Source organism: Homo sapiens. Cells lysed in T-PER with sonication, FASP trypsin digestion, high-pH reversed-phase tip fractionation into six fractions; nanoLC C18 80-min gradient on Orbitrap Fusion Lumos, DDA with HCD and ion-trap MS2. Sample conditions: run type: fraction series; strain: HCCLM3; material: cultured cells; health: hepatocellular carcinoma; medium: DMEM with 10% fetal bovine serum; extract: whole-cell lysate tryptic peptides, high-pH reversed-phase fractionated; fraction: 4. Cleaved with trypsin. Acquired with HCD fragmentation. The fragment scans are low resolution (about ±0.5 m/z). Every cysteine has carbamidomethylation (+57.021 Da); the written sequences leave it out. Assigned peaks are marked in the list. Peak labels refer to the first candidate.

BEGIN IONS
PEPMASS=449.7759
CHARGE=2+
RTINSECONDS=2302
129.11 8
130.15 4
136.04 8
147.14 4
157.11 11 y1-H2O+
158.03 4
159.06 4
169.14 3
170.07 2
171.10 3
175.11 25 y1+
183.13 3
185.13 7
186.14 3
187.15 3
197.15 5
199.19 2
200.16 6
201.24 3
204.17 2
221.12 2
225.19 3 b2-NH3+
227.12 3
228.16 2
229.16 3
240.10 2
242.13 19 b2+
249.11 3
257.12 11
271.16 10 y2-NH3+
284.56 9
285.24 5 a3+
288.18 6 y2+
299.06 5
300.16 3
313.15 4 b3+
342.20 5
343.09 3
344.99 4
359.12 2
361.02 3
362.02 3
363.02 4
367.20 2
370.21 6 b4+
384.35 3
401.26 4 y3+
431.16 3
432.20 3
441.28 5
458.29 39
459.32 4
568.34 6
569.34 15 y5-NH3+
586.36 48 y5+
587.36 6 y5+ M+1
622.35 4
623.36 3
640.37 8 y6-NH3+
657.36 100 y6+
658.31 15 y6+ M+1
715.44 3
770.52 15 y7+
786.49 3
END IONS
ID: QLAGQLLR
ID confidence: fairly confident, 90%
Other contenders: QLAQGLLR [doubtful, 5%]
The order of two neighbouring residues is in doubt.
PTMs: none
Molecular formula: C39H71N13O11
Monoisotopic mass: 897.5396 Da
Precursor mass error: -2.6 ppm
Bonds covered: 7 of 7
Residues whose order the peaks leave open: none